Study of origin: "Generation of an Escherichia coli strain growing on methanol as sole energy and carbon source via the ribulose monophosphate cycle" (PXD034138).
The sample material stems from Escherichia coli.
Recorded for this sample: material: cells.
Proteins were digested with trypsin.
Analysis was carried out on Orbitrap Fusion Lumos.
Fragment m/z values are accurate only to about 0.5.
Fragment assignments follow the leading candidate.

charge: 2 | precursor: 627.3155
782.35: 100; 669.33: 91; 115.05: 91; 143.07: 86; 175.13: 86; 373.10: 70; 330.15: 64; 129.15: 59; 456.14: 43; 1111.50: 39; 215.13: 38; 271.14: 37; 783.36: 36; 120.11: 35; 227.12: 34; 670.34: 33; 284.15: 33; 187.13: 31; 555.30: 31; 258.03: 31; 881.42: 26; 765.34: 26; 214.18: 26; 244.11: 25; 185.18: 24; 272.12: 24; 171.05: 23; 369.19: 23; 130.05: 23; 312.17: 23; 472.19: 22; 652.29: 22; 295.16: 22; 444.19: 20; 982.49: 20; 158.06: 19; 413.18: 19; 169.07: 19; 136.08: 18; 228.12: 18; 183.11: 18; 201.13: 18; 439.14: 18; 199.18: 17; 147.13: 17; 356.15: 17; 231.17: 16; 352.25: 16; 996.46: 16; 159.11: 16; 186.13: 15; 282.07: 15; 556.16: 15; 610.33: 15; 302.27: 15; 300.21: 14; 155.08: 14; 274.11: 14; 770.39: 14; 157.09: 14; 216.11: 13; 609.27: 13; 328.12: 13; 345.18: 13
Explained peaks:
a1 115.05
b1 143.07
y1-H2O 157.09
y1-NH3 158.06
y1 175.13
b2 258.03
y2-NH3 295.16
y2 312.17
a3 345.18
y3 369.19
b3 373.10
y4-NH3 439.14
a4 444.19
y4 456.14
b4 472.19
y5 555.30
y5 isotope 556.16
y6-NH3 652.29
y6 669.33
y6 isotope 670.34
y7-NH3 765.34
a7 770.39
y7 782.35
y7 isotope 783.36
y8 881.42
y9 996.46
y10 1111.50
Rank 1: (+43.01)-VDDVLNVSGHR [highly likely, 90%]
PTMs: carbamylation on the N-terminus; Formula: C51H84N18O19; Explained intensity: 55%; Cleavages seen: 10 of 10; Organism: Escherichia coli